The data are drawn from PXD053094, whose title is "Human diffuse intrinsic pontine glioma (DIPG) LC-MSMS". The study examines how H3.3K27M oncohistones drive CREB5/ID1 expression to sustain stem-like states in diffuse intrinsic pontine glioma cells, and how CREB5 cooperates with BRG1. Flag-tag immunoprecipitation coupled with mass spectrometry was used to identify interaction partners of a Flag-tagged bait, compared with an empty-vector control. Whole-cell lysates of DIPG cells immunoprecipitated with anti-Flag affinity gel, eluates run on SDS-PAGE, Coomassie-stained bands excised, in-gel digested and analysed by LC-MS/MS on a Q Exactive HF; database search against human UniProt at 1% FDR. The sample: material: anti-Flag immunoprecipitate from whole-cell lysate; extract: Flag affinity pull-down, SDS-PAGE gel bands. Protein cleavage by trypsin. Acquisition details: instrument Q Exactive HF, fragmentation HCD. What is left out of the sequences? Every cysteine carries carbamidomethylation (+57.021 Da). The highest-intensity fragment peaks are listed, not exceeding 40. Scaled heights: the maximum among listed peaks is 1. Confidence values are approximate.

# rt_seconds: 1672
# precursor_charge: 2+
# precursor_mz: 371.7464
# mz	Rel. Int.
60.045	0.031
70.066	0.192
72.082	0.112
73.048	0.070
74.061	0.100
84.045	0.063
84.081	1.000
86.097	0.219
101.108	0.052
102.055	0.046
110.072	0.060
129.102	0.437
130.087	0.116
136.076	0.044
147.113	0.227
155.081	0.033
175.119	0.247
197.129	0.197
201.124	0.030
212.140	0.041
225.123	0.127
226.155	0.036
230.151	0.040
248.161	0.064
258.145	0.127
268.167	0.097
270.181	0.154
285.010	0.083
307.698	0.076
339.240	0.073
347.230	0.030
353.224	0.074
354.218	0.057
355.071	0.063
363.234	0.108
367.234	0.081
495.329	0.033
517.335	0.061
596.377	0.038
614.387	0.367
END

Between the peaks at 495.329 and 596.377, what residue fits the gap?
The step is 101.048; threonine (T) has residue mass 101.048 and matches it.

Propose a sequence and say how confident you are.
1) KPGLVTK	98%

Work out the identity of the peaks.
* 70.07 = imm P
* 72.08 = imm V
* 74.06 = imm T
* 84.08 = imm K-NH3
* 86.10 = imm L/I
* 101.11 = a1+
* 129.10 = y1-H2O+
* 130.09 = y1-NH3+
* 147.11 = y1+
* 226.16 = b2+
* 230.15 = y2-H2O+
* 248.16 = y2+
* 268.17 = internal PGL
* 270.18 = internal GLV
* 307.70 = y6++
* 347.23 = y3+
* 363.23 = p-NH3++
* 367.23 = internal PGLV
* 495.33 = b5+
* 517.34 = y5+
* 596.38 = b6+
* 614.39 = y6+

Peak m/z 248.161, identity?
The peak at m/z 248.161 is assigned to y2+, which represents the last 2 residues (TK), charge 1+.

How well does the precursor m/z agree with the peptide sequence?
By calculation the m/z is 371.7447, which means an error of +4.5 ppm.

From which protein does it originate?
Mitochondrial 10-formyltetrahydrofolate dehydrogenase (ALDH1L2, Q3SY69), residues 289 to 295.

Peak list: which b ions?
b2, b5 and b6.